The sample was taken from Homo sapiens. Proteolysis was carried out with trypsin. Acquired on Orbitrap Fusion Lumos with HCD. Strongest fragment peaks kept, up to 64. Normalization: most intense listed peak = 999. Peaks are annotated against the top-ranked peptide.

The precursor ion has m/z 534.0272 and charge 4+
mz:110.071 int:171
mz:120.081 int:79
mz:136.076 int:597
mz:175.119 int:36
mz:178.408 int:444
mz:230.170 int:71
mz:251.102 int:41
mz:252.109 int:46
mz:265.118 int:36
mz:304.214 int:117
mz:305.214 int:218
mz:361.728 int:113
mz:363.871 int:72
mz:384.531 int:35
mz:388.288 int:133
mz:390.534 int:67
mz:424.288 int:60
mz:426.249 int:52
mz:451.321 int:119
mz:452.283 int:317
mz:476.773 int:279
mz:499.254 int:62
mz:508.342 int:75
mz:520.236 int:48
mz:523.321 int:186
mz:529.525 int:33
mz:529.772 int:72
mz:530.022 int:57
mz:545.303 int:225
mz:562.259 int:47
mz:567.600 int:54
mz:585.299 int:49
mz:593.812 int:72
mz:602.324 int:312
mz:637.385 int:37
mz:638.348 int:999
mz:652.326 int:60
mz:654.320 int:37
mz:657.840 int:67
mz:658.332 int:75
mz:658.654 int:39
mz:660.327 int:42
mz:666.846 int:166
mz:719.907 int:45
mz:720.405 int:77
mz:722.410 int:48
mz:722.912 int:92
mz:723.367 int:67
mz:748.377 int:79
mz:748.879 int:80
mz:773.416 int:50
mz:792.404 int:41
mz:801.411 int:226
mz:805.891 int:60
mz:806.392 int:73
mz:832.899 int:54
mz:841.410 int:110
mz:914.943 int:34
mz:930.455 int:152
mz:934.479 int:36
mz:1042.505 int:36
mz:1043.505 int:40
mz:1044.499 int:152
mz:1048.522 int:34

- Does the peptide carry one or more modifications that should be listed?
  Yes: a TMTpro tag on the N-terminus and a TMTpro tag on K12.

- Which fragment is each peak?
  451.321 y1 +K[TMTpro]; 304.214 y2²⁺ +R; 361.728 y3²⁺ +D; 426.249 y4²⁺ +E; 476.773 y5²⁺ +T; 545.303 y6²⁺ +H; 363.871 y6³⁺; 602.324 y7²⁺ +N; 666.846 y8²⁺ +E; 748.377 y9²⁺ +Y; 499.254 y9³⁺; 805.891 y10²⁺ +D; 841.410 y11²⁺ +A; 452.283 b1 +[TMTpro]-F; 523.321 b2 +A; 638.348 b3 +D; 801.411 b4 +Y; 930.455 b5 +E; 1044.499 b6 +N; 593.812 y7-NH3²⁺; 657.840 y8-H2O²⁺; 658.332 y8-NH3²⁺; 424.288 a1; 773.416 a4; 529.525 precursor-H2O⁴⁺; 529.772 precursor-NH3⁴⁺; 252.109 internal NH; 110.071 imm(H); 120.081 imm(F); 136.076 imm(Y); 305.214 tag ion; 530.022 precursor-NH3⁴⁺+i; 748.879 y9²⁺+i; 806.392 y10²⁺+i

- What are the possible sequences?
  [TMTpro]-FADYENHTEDRK[TMTpro] - very high

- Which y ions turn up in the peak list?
  y1, y2, y3, y4, y5, y6, y7, y8, y9, y10 and y11.

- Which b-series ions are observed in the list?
  b1, b2, b3, b4, b5 and b6.